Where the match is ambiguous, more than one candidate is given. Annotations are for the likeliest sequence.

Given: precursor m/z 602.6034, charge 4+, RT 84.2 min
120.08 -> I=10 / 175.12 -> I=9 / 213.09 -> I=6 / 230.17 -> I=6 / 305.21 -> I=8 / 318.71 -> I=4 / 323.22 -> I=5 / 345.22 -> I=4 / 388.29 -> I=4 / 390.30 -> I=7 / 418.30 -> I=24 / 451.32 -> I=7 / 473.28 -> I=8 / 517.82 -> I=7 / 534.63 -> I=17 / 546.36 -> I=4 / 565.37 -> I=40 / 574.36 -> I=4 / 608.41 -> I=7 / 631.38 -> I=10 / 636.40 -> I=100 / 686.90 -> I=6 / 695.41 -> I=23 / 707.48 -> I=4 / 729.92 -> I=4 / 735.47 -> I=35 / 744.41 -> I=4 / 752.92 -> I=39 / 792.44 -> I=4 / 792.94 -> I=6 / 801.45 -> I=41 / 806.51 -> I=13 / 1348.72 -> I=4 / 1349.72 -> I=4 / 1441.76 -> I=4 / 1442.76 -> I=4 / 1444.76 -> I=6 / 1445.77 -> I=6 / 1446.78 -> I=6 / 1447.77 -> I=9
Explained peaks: 120.08: imm(F); 175.12: y1; 213.09: PN(+0.98) internal; 305.21: intact tag; 345.22: y3; 390.30: a1; 418.30: b1; 473.28: y4; 517.82: y6(2+); 534.63: y11(3+); 565.37: b2; 574.36: y7(2+); 608.41: a3; 631.38: y8(2+); 636.40: b3; 686.90: y9-NH3(2+); 695.41: y9(2+); 707.48: a4; 735.47: b4; 744.41: y10-NH3(2+); 752.92: y10(2+); 792.44: y11-H2O(2+); 792.94: y11-NH3(2+); 801.45: y11(2+); 806.51: b5
Peptide matches:
  (+304.21)-LFAVAPN(+0.98)QNLK(+304.21)EQGLR (fairly high)
Modifications: a TMTpro tag on the N-terminus, deamidation on N7 and a TMTpro tag on K11 | Elemental formula: C96[13C]14H181N25[15N]4O30 | Calculated mass: 2406.3880 Da | Precursor mass error: -1.5 ppm | Bond coverage: 13 of 15 | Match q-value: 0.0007 | From protein: Collagen alpha-2(VI) chain (COL6A2, P12110) | Taxon: Homo sapiens | Observed mass: 2406.384 Da

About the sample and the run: The sample under study is from Homo sapiens. The enzyme used for digestion was trypsin. Run on Orbitrap Exploris 480, fragmented with HCD.